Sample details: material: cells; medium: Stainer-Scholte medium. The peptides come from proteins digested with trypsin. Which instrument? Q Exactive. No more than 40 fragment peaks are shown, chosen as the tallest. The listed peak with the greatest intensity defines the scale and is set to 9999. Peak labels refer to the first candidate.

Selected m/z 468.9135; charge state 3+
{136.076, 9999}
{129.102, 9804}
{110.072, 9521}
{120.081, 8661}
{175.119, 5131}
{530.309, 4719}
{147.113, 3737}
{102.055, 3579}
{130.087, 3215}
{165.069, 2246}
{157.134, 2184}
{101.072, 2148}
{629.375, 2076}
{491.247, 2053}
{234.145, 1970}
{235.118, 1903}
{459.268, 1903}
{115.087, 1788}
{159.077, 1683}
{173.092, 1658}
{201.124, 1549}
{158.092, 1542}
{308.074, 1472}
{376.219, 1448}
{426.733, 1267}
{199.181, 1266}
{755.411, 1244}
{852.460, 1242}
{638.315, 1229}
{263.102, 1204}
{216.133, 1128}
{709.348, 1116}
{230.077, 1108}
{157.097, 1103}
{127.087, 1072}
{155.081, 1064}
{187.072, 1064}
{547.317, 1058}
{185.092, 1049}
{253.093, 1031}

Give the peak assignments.
| m/z | ion |
|---|---|
| 147.113 | y1 +K |
| 234.145 | y2 +S |
| 376.219 | y4 +AA |
| 491.247 | y5 +D |
| 638.315 | y6 +F |
| 709.348 | y7 +A |
| 235.118 | b2 +PH |
| 129.102 | y1-18 |
| 130.087 | y1-17 |
| 216.133 | y2-18 |
| 159.077 | AS internal |
| 187.072 | DA internal |
| 263.102 | FD internal |
| 110.072 | Imm-H |
| 120.081 | Imm-F |
| 136.076 | Imm-Y |

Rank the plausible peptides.
PHKVYAAFDAASK
Match confidence: secure, 99%
Could also be: nothing close

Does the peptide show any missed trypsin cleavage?
1 in total, after K3.

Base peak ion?
m/z 136.076: Imm-Y, the immonium ion of tyrosine.